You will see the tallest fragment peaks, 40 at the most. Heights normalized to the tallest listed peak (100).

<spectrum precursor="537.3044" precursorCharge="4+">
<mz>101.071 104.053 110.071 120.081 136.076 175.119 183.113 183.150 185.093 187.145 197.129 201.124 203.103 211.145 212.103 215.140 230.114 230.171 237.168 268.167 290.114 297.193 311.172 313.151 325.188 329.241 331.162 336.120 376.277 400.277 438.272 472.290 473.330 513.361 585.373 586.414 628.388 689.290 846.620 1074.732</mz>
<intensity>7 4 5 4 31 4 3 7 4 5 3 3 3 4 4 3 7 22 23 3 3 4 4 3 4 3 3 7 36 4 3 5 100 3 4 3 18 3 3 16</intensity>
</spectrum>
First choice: GSYGDLGGPIITTQVTIPK[TMT6plex] - 60%
Observed mass: 2145.188 Da
Peak labels:
376.28	y1 +K[TMT6plex]
473.33	y2 +P
237.17	y2(2+)
586.41	y3 +I
290.11	b3-H2O
689.29	b8-H2O
183.11	internal-VT-H2O
183.15	internal-PI-CO
185.09	internal-TT-H2O
187.15	internal-IT-CO
197.13	internal-IT-H2O
201.12	internal-VT
203.10	internal-TT
211.15	internal-PI
212.10	internal-GGP
215.14	internal-IT
230.11	internal-TQ
268.17	internal-GPI
313.15	internal-TTQ-H2O
325.19	internal-LGGP
331.16	internal-TTQ
336.12	internal-YGD
101.07	imm. Q
136.08	imm. Y
230.17	whole tag

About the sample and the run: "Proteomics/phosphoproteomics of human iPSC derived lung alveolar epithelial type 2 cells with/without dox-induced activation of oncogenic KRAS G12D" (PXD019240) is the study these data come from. Sample organism: Homo sapiens. Experimental condition: strain: iPSC line with NKX2-1 GFP and SFTPC tdTomato reporters; material: iPSC-derived alveolar epithelial type 2 cells; genotype: doxycycline-inducible KRAS G12D in AAVS1; extract: whole proteome; tmt mix: doxycycline vs vehicle. Protease for the digest: trypsin. MS used: Q Exactive HF-X. Multiply charged fragments may be listed at their singly charged m/z, since the data were charge-deconvoluted.